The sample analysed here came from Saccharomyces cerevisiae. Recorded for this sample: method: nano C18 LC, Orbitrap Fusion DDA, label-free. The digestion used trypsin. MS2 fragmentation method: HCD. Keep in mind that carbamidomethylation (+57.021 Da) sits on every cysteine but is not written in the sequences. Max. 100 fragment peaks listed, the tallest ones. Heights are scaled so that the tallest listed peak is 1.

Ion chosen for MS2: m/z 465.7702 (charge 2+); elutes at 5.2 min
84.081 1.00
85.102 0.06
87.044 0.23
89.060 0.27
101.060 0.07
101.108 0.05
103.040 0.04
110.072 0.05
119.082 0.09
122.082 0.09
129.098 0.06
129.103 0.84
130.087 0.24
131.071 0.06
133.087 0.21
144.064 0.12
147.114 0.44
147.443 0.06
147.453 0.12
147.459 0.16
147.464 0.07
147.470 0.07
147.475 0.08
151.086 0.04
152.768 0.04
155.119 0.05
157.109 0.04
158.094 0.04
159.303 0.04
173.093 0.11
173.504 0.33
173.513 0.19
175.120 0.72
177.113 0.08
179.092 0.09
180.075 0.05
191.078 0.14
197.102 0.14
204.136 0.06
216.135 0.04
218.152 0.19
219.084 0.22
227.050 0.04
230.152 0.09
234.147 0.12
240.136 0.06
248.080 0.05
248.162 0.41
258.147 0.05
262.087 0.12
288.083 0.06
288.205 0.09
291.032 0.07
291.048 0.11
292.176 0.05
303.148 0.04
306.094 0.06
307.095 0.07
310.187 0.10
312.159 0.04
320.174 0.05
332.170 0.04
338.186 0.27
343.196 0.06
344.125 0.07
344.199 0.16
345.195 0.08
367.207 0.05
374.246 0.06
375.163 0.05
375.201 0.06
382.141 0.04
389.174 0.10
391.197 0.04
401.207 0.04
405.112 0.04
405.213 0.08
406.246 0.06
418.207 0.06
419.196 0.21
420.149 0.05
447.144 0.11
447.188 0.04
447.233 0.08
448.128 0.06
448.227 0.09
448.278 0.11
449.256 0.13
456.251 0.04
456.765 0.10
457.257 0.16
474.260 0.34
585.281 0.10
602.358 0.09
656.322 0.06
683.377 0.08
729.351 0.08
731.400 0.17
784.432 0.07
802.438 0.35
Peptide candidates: {"KAEKPETK": "99%"}
Mods: none; Precursor error: +8.2 ppm; Precursor neutral mass: 929.526 Da; Residues the ladder does not order: P5-E6
Fragment ions:
| m/z | ion |
|---|---|
| 147.114 | y1 |
| 248.162 | y2 |
| 474.260 | y4 |
| 602.358 | y5 |
| 731.400 | y6 |
| 802.438 | y7 |
| 683.377 | b6 |
| 784.432 | b7 |
| 129.103 | y1-H2O |
| 130.087 | y1-NH3 |
| 230.152 | y2-H2O |
| 456.251 | y4-H2O |
| 312.159 | b3-NH3 |
| 101.108 | a1 |
| 456.765 | p-H2O^2+ |
| 457.257 | p-NH3^2+ |
| 84.081 | imm. K-NH3 |